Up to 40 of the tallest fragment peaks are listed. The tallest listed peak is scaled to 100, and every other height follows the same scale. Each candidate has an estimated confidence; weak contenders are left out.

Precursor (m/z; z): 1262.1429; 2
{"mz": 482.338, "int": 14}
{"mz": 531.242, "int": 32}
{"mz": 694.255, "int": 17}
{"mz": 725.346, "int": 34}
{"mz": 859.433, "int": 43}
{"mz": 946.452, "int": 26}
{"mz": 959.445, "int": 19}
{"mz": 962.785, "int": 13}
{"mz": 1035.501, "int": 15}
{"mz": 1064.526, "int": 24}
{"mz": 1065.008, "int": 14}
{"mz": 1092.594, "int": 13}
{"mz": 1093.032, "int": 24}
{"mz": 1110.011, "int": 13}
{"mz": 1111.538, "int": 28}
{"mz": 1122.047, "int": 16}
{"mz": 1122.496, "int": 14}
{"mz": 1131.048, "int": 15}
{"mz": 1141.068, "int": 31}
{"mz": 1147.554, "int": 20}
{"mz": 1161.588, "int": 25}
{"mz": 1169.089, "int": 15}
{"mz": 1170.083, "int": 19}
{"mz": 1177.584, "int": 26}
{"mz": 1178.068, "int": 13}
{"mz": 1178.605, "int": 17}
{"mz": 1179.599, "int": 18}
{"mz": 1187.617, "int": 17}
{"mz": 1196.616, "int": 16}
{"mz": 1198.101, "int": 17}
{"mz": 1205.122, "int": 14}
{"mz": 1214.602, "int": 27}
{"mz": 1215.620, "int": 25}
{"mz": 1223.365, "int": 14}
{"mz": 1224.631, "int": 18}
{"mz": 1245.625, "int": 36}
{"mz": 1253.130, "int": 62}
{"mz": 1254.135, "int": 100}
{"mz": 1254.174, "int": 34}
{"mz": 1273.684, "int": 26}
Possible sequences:
1. (+57.02)-GESTVLSFVSWLTLSGPEQSSVR (tentative)
Annotated peaks: b5 531.242; y8 859.433; y9 946.452; b10 1064.526; y22-NH3^2+ 1196.616; y22^2+ 1205.122; precursor-H2O^2+ 1253.130; y12 1273.684

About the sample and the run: Organism(s): Homo sapiens. Conditions of this sample: strain: FreeStyle 293-F; material: cells; treatment: vehicle (DMSO); time: 10 min. Digestion: trypsin.